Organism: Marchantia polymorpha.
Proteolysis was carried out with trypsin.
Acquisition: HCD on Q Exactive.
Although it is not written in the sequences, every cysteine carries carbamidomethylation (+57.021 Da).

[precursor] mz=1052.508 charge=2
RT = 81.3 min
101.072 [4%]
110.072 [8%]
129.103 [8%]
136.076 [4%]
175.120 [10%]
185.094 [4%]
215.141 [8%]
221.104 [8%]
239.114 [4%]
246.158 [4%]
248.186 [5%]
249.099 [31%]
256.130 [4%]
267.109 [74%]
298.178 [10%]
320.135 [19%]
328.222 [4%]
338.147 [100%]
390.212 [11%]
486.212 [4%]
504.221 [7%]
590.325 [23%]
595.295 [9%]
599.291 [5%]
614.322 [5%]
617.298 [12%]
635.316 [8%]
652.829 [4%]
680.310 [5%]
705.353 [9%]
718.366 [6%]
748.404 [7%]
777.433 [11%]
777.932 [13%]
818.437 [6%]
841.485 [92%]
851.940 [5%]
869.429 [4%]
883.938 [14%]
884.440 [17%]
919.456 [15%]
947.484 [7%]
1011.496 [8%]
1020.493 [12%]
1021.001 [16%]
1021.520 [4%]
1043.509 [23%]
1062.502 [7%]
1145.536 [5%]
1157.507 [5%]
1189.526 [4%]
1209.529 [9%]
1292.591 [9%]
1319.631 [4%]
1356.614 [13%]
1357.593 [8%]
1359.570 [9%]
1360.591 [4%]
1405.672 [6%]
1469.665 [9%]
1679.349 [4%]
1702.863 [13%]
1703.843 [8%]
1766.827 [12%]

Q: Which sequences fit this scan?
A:
* EHAPSIIFM(+15.99)DEIDSIGSAR (0.99)

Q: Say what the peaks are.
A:
ion	m/z
H immonium	110.07
y1	175.12
internal PS	185.09
a2	239.11
y2	246.16
b2-H2O	249.10
internal APS	256.13
b2	267.11
internal PSI	298.18
b3-H2O	320.14
b3	338.15
y4	390.21
b5-H2O	504.22
y6	590.33
b6-H2O	617.30
b6	635.32
y7	705.35
b7	748.40
y8	818.44
y16-CH4SO(2+)	851.94
y16(2+)	883.94
y16(2+)+i	884.44
y17(2+)	919.46
y9	947.48
prec-H2O(2+)	1043.51
y10	1062.50
y11	1209.53
y12	1356.61
y16-CH4SO	1702.86

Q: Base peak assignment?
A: m/z 338.147, ion b3, the first 3 residues (EHA), charge 1+.

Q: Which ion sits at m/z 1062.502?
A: That's y10 at m/z 1062.502, in other words the last 10 residues (DEIDSIGSAR), charge 1+.

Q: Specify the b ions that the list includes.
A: b2, b3, b6 and b7.

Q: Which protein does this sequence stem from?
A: AAA+ ATPase domain-containing protein (AXG93_1923s1250, A0A176VCD4), residues 372 to 390 (shared; other genes: 1).